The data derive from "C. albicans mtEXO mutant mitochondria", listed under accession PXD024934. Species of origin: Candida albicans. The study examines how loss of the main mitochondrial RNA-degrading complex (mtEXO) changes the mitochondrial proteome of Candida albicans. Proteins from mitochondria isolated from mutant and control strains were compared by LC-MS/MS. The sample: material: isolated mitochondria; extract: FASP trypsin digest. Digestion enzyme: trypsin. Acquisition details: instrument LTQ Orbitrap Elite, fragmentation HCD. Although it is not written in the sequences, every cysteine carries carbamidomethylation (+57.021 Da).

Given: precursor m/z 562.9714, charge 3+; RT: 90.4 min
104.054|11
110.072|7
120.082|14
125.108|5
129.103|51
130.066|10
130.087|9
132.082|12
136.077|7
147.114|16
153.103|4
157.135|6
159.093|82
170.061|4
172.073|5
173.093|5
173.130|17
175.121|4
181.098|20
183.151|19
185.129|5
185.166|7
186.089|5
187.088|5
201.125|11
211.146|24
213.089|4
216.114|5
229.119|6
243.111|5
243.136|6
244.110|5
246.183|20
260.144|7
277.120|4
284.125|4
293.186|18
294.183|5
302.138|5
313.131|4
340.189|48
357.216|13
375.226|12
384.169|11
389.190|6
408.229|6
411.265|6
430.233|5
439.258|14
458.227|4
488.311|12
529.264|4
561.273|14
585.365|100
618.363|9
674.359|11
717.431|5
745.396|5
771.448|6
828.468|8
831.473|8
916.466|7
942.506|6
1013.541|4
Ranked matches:
1) MKETAIANGWPLEVK (99%)
PTMs: none | Monoisotopic mass: 1685.8811 Da | Bond coverage: 12 of 14 | Protein match: Aconitate hydratase, mitochondrial (ACO1, P82611) | Precursor neutral mass: 1685.892 Da
Ion assignments: 585.365 = y5 | 159.093 = Imm-W | 129.103 = y1-18 | 340.189 = PLE internal | 211.146 = PL internal | 246.183 = y2 | 183.151 = PL-28 internal | 293.186 = y5^2 | 147.114 = y1 | 561.273 = b5 | 439.258 = PLEV internal | 357.216 = y3-18 | 375.226 = y3 | 488.311 = y4 | 201.125 = EV-28 internal | 104.054 = Imm-M | 674.359 = b6 | 130.087 = y1-17 | 828.468 = y7 | 916.466 = b9 | 260.144 = b2 | 243.136 = LE internal | 157.135 = AI-28 internal | 229.119 = EV internal | 771.448 = y6 | 389.190 = b3 | 942.506 = y8 | 244.110 = GW internal | 243.111 = ANG internal | 302.138 = ETA internal | 173.093 = TA internal | 172.073 = NG internal | 745.396 = b7 | 216.114 = GW-28 internal | 185.129 = AI internal | 186.089 = AN internal | 430.233 = KETA internal | 284.125 = ETA-18 internal | 1013.541 = y9